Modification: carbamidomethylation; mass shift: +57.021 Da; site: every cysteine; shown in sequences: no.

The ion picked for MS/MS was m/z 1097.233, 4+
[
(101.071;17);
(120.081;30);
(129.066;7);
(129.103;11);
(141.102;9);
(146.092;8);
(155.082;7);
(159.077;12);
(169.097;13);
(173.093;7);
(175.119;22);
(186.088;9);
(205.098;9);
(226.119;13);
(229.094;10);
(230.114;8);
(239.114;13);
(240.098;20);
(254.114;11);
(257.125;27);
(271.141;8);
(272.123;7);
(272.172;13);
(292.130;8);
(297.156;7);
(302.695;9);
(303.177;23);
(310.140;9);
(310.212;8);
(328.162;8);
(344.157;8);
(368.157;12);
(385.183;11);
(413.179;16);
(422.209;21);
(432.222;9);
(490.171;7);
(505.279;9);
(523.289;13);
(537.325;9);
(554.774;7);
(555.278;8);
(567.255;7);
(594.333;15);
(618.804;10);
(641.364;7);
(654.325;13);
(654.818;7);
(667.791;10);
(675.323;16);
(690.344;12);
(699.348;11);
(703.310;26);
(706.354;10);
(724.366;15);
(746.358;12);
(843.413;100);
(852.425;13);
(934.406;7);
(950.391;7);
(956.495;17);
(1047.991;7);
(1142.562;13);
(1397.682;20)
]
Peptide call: none found

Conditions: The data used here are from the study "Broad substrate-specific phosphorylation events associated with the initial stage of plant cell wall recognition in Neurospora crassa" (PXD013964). Species of origin: Neurospora crassa. Sample conditions: strain: FGSC 2489; genotype: wild type; medium: Vogel's salts, pre-grown on 2% sucrose; treatment: D-glucose; dose: 2 mM; time: 2 minute; extract: IMAC phosphopeptide enrichment. Instrument of acquisition: Q Exactive.